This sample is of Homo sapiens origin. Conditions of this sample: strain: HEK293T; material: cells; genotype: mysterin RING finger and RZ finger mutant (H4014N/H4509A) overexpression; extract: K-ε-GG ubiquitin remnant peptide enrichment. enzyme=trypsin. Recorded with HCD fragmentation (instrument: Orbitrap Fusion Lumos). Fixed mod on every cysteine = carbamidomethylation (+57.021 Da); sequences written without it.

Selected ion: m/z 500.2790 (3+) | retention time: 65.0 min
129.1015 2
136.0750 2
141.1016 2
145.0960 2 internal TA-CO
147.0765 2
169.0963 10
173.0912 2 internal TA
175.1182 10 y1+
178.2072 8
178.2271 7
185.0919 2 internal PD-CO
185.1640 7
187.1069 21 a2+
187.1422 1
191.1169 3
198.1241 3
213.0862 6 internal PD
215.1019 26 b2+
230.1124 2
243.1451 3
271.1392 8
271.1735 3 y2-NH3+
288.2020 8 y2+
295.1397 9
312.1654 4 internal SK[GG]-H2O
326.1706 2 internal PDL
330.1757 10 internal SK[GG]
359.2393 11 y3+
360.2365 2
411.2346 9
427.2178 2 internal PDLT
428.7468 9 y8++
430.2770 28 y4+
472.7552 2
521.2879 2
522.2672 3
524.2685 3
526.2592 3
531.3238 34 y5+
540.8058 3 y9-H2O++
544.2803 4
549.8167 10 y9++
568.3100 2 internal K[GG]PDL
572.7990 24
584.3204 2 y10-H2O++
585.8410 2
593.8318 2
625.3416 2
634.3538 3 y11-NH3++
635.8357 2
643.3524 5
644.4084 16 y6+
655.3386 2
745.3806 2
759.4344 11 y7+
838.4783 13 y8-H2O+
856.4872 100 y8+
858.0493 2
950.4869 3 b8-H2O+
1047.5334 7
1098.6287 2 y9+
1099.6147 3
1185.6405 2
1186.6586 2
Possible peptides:
1) VDVSK[GG]PDLTAALR (secure, 99%)
Modified residues: a diglycine remnant of ubiquitin on K5 | Formula: C64H111N19O22 | Calculated mass: 1497.8151 Da | Matched intensity: 69% | Bonds covered: 10 of 12 | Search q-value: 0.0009 | Source protein: Vimentin (VIM, P08670) | Residues: 258-270 | Protein's organism: Homo sapiens | Measured neutral mass: 1497.815 Da | Stretches of unproven order: V1-D2, V3-S4